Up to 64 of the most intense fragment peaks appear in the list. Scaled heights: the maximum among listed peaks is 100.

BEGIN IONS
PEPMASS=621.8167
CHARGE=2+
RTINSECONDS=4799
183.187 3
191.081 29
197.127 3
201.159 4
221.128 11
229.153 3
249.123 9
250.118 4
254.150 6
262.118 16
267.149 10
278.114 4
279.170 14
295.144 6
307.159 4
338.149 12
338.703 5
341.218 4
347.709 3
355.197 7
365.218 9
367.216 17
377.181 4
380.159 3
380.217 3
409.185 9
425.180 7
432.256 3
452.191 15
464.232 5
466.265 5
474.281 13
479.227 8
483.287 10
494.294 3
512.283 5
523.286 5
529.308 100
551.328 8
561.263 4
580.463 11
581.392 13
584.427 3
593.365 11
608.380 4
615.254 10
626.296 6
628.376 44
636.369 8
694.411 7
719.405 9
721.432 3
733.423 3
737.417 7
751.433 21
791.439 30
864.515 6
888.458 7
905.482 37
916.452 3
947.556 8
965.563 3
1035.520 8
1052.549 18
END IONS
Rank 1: [Carbamyl]-FFNYVPSGIR
Estimated probability: 99%
Could also be: none in contention
Elemental formula: C59H83N15O15 | Monoisotopic mass: 1241.6193 Da | Intensity explained: 54% | Protein match: U3 small nucleolar RNA-associated protein 4 homolog (UTP4, Q969X6) | Location: 11-20 | Order taken from the database: S7-R10
Matched peaks: [(191.081, "b(1)"), (197.127, "int(VP)"), (250.118, "int(NY-CO)"), (262.118, "int(FN)"), (278.114, "int(NY)"), (338.149, "b(2)"), (355.197, "int(PSGI)"), (377.181, "int(NYV)"), (425.180, "int(FNY)"), (432.256, "y(4)"), (452.191, "b(3)"), (512.283, "y(5)-NH3"), (529.308, "y(5)"), (615.254, "b(4)"), (628.376, "y(6)"), (791.439, "y(7)"), (888.458, "y(8)-NH3"), (905.482, "y(8)"), (1035.520, "y(9)-NH3"), (1052.549, "y(9)")]

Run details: Taxon: Homo sapiens. Sample conditions: strain: BT-474; material: cultured breast cancer cells; extract: full proteome, hydrophilic strong anion exchange fractionation; fraction: 4. Peptides were generated by digestion with trypsin. Peptides were fragmented with HCD.